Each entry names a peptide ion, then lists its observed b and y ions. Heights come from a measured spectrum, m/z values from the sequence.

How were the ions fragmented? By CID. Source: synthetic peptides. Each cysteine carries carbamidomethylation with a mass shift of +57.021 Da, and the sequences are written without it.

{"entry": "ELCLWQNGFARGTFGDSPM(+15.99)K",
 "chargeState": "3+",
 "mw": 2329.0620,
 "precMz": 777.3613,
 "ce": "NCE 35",
 "MZ": [243.13, 294.15, 297.13, 391.20, 399.18, 403.16, 449.70, 478.21, 478.23, 516.25, 556.26, 591.78, 593.26, 650.28, 665.32, 688.33, 693.83, 702.33, 750.85, 767.37, 797.35, 814.88, 830.39, 840.90, 869.41, 898.40, 907.92, 926.93, 944.43, 955.42, 964.46, 970.44, 1001.45, 1018.97, 1044.47, 1092.49, 1101.02, 1148.52, 1182.56, 1219.56, 1329.63, 1375.66, 1386.65],
 "y": [0.01, 0.01, 0.02, 0.02, 0.02, 0.05, 0.01, 0.10, 0.10, 0.05, 0.08, 0.13, 0.07, 0.14, 0.09, 0.08, 0.23, 0.14, 0.42, 0.19, 0.17, 0.51, 0.03, 0.03, 0.01, 0.07, 1.00, 0.08, 0.05, 0.12, 0.28, 0.11, 0.03, 0.06, 0.36, 0.03, 0.04, 0.01, 0.01, 0.01, 0.01, 0.01, 0.01],
 "ann": ["b2", "y2", "y5^2+", "y3", "y7^2+", "b3", "y8^2+", "y9^2+", "y4", "b4", "y10^2+", "y11^2+", "y5", "y6", "y12^2+", "b11^2+", "y13^2+", "b5", "y14^2+", "b13^2+", "y7", "y15^2+", "b6", "b14^2+", "b15^2+", "y8", "y16^2+", "b16^2+", "b7", "y9", "y17^2+", "b17^2+", "b8", "b18^2+", "y18^2+", "b19^2+", "y19^2+", "b9", "y11", "b10", "y12", "b11", "y13"]}

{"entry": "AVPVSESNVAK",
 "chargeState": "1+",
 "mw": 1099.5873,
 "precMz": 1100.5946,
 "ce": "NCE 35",
 "MZ": [317.22, 367.23, 431.26, 454.27, 518.29, 583.31, 647.34, 670.34, 734.37, 784.38, 833.44, 883.45, 930.49, 954.49, 1029.56],
 "y": [0.01, 0.02, 0.03, 0.02, 0.12, 0.02, 0.05, 0.04, 0.17, 0.17, 0.01, 0.21, 1.00, 0.10, 0.01],
 "ann": ["y3", "b4", "y4", "b5", "y5", "b6", "y6", "b7", "y7", "b8", "y8", "b9", "y9", "b10", "y10"]}

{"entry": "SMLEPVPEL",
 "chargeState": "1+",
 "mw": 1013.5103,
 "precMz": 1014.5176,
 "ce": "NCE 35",
 "MZ": [332.16, 358.20, 457.27, 461.21, 554.32, 558.26, 657.33, 683.36, 754.38, 796.45, 883.42],
 "y": [0.01, 0.36, 0.01, 0.12, 0.54, 0.02, 1.00, 0.06, 0.03, 0.05, 0.27],
 "ann": ["b3", "y3", "y4", "b4", "y5", "b5", "b6", "y6", "b7", "y7", "b8"]}

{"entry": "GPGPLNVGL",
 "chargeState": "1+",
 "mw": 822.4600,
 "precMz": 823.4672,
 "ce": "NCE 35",
 "MZ": [288.19, 309.16, 402.23, 422.24, 515.32, 536.28, 612.37, 635.35, 669.39, 692.37, 766.45],
 "y": [0.01, 0.03, 0.04, 0.45, 0.02, 0.30, 0.66, 1.00, 0.77, 0.36, 0.12],
 "ann": ["y3", "b4", "y4", "b5", "y5", "b6", "y6", "b7", "y7", "b8", "y8"]}

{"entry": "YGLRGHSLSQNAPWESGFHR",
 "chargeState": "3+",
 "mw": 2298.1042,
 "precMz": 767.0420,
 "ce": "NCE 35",
 "MZ": [221.09, 230.13, 274.15, 302.15, 312.18, 334.18, 342.68, 366.67, 386.20, 442.74, 459.25, 459.71, 486.26, 490.28, 508.24, 516.27, 543.76, 547.30, 550.29, 600.78, 603.30, 607.31, 642.83, 664.81, 684.36, 691.35, 708.33, 732.34, 771.39, 784.39, 808.38, 848.91, 884.47, 892.43, 905.42, 918.42, 920.94, 971.51, 983.47, 994.47, 1015.47, 1040.02, 1063.00, 1068.53, 1086.51, 1099.56, 1200.55, 1213.61, 1284.64, 1328.61, 1381.70, 1415.65, 1528.73, 1567.78],
 "y": [0.01, 0.01, 0.01, 0.01, 0.02, 0.01, 0.01, 0.01, 0.03, 0.05, 0.02, 0.02, 0.04, 0.02, 0.30, 0.06, 0.07, 0.01, 0.08, 0.04, 0.17, 0.21, 0.71, 0.03, 0.09, 0.07, 0.07, 0.19, 0.01, 0.03, 0.04, 0.11, 0.13, 0.07, 0.03, 0.09, 0.02, 0.04, 0.01, 0.05, 1.00, 0.01, 0.09, 0.02, 0.10, 0.04, 0.06, 0.03, 0.17, 0.01, 0.01, 0.01, 0.01, 0.01],
 "ann": ["b2", "y3^2+", "b5^2+", "y5^2+", "y2", "b3", "b6^2+", "y6^2+", "b7^2+", "b8^2+", "y3", "y7^2+", "b9^2+", "b4", "y8^2+", "y4", "y9^2+", "b5", "b10^2+", "y10^2+", "y5", "b11^2+", "b12^2+", "y11^2+", "b6", "b13^2+", "y12^2+", "y6", "b7", "b14^2+", "y14^2+", "b15^2+", "b8", "b16^2+", "y16^2+", "y7", "b17^2+", "b9", "y17^2+", "b18^2+", "y8", "y18^2+", "b19^2+", "y19^2+", "y9", "b10", "y10", "b11", "b12", "y11", "b13", "y12", "y13", "b14"]}

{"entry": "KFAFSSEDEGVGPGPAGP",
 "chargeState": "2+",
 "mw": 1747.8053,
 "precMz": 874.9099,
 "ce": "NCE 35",
 "MZ": [276.17, 341.18, 347.21, 398.20, 494.28, 495.26, 521.23, 552.28, 581.31, 599.27, 627.79, 651.35, 668.34, 676.31, 708.37, 753.35, 788.87, 797.38, 817.38, 837.41, 912.41, 952.44, 1041.45, 1081.48, 1098.47, 1168.51, 1197.54, 1254.56, 1255.54, 1351.62, 1402.61, 1408.64, 1473.65, 1505.69, 1576.73, 1620.72, 1633.75],
 "y": [0.01, 0.06, 0.01, 0.03, 0.06, 0.25, 0.01, 0.68, 0.03, 0.01, 0.01, 0.06, 0.04, 0.01, 0.12, 0.04, 0.31, 0.07, 0.37, 0.08, 0.10, 0.05, 0.16, 0.02, 0.08, 0.04, 1.00, 0.33, 0.21, 0.02, 0.04, 0.10, 0.02, 0.01, 0.03, 0.01, 0.01],
 "ann": ["b2", "y4", "b3", "y5", "b4", "y6", "b9^2+", "y7", "b5", "b11^2+", "b12^2+", "y8", "b6", "b13^2+", "y9", "b15^2+", "b16^2+", "b7", "b17^2+", "y10", "b8", "y11", "b9", "y12", "b10", "y13", "b11", "b12", "y14", "b13", "y15", "b14", "y16", "b15", "b16", "y17", "b17"]}

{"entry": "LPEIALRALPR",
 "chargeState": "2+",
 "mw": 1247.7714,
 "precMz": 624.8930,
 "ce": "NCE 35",
 "MZ": [175.12, 211.14, 272.17, 340.19, 363.24, 385.26, 397.25, 398.76, 432.77, 453.27, 455.30, 456.29, 489.31, 519.82, 524.31, 537.84, 568.35, 612.39, 637.39, 725.48, 793.49, 796.52, 864.53, 909.60, 977.61, 1038.64, 1074.67, 1135.69],
 "y": [0.01, 0.05, 0.22, 0.20, 0.01, 0.08, 0.01, 0.04, 0.02, 0.04, 1.00, 0.30, 0.01, 0.16, 0.08, 0.04, 0.46, 0.03, 0.02, 0.03, 0.13, 0.07, 0.22, 0.04, 0.45, 0.03, 0.14, 0.01],
 "ann": ["y1", "b2", "y2", "b3", "y6^2+", "y3", "b7^2+", "y7^2+", "b8^2+", "b4", "y8^2+", "y4", "b9^2+", "y9^2+", "b5", "b10^2+", "y10^2+", "y5", "b6", "y6", "b7", "y7", "b8", "y8", "b9", "y9", "b10", "y10"]}

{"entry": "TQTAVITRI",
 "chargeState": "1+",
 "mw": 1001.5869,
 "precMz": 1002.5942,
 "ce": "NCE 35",
 "MZ": [331.16, 389.25, 402.20, 501.27, 502.33, 601.40, 614.35, 672.44, 715.40, 773.49, 871.50, 901.55],
 "y": [0.04, 0.07, 0.12, 0.17, 0.08, 0.06, 0.15, 0.19, 0.07, 0.16, 1.00, 0.19],
 "ann": ["b3", "y3", "b4", "b5", "y4", "y5", "b6", "y6", "b7", "y7", "b8", "y8"]}